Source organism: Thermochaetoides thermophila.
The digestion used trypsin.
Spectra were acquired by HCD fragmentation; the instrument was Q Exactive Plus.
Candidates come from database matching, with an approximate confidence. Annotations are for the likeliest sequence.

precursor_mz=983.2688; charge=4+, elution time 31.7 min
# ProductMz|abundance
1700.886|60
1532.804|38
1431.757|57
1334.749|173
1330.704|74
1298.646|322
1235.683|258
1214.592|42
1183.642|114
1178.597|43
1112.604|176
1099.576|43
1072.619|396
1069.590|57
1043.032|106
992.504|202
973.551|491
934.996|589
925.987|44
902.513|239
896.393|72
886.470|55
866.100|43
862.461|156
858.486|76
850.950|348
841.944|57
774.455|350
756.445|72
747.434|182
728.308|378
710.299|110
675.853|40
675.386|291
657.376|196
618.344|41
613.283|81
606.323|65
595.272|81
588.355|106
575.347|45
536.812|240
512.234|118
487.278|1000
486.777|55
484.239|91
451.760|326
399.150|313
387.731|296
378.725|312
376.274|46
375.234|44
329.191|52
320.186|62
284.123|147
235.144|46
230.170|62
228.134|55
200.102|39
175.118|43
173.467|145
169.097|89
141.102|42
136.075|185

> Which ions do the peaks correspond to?
- 175.118: y1
- 375.234: y3
- 575.347: y5
- 747.434: y7
- 862.461: y8
- 1112.604: y10
- 1183.642: y11
- 1330.704: y12
- 1431.757: y13
- 1532.804: y14
- 1700.886: y16
- 850.950: y16^2+
- 886.470: y17^2+
- 934.996: y18^2+
- 992.504: y19^2+
- 1043.032: y20^2+
- 1099.576: y21^2+
- 1214.592: y23^2+
- 1298.646: y25^2+
- 866.100: y25^3+
- 588.355: b4
- 675.386: b5
- 774.455: b6
- 902.513: b7
- 973.551: b8
- 1072.619: b9
- 1235.683: b10
- 1334.749: b11
- 841.944: y16-H2O^2+
- 925.987: y18-H2O^2+
- 657.376: b5-H2O
- 756.445: b6-H2O
- 141.102: PA-CO internal
- 169.097: PA internal
- 200.102: QA internal
- 228.134: VQ internal
- 284.123: PAD internal
- 399.150: PADD internal
- 512.234: PADDL internal
- 613.283: PADDLT internal
- 136.075: immonium Y
- 230.170: cleaved tag

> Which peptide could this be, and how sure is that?
(+229.16)-GSITSVQAVYVPADDLTDPAPATTFAHLDATTVLSR (high, 90%)